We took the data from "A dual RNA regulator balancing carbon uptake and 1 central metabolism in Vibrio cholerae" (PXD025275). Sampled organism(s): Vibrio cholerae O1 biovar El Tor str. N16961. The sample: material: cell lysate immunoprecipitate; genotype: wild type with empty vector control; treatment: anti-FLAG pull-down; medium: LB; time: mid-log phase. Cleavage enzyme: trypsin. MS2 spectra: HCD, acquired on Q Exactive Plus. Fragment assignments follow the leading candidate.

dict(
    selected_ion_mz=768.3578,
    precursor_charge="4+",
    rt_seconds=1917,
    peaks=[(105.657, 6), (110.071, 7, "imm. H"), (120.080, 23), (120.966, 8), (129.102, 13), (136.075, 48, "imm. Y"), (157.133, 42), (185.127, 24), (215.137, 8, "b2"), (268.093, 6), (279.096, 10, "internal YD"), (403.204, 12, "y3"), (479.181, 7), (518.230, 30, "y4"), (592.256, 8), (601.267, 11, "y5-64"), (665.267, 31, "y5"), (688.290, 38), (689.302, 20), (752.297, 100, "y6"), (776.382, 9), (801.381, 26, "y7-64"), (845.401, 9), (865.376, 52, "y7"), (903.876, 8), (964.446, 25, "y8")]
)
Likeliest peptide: TLYDAELSQMQSHISDTSVVLSM(+15.99)DNNR
Posterior probability: 0.90
Calculated mass: 3069.4019 Da | Mass error: +0.1 ppm | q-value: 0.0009 | Measured neutral mass: 3069.402 Da